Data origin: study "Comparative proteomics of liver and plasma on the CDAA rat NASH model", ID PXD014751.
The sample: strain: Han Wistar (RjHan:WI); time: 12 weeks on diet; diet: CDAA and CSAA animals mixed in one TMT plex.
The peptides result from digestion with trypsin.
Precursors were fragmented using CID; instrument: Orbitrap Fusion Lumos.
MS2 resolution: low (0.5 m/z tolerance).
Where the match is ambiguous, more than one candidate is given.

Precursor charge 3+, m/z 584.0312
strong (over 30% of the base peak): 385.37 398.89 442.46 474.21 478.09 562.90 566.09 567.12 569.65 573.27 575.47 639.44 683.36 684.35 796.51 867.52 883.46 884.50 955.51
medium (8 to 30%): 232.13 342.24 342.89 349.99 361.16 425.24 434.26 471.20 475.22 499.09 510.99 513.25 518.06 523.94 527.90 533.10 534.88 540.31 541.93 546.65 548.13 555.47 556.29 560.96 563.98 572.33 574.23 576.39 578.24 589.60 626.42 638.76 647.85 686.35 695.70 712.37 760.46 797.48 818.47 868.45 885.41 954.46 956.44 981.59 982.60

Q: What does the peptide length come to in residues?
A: The peptide has 15 residues.

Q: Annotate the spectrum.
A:
  232.13 y2 +GR
  361.16 y3 +E
  474.21 y4 +I
  573.27 y5 +V
  686.35 y6 +L
  385.37 y7++ +T[-18.0106]
  883.46 y8 +N
  442.46 y8++
  954.46 y9 +A
  478.09 y9++
  562.90 y11++ +GL
  513.25 b3 +[+229.1629]-LGL
  626.42 b4 +L
  683.36 b5 +G
  796.51 b6 +L
  867.52 b7 +A
  434.26 b7++
  981.59 b8 +N
  589.60 b10++ +T[-18.0106]L
  638.76 b11++ +V
  760.46 b13++ +IE
  556.29 y5-NH3
  425.24 b7-H2O++
  523.94 b9-H2O++
  578.24 prec-H2O+++
  475.22 y4 isotope
  574.23 y5 isotope
  684.35 b5 isotope
  797.48 b6 isotope
  868.45 b7 isotope
  982.60 b8 isotope

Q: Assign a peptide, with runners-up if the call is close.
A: [+229.1629]-LGLLGLANT[-18.0106]LVIEGR, fairly high

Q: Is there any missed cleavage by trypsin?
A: None present.

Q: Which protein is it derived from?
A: Peroxisomal multifunctional enzyme type 2 (Hsd17b4, P97852), residues 169 to 183.

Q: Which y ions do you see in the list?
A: y2, y3, y4, y5, y6, y7, y8, y9 and y11.

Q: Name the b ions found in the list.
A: b3, b4, b5, b6, b7, b8, b10, b11 and b13.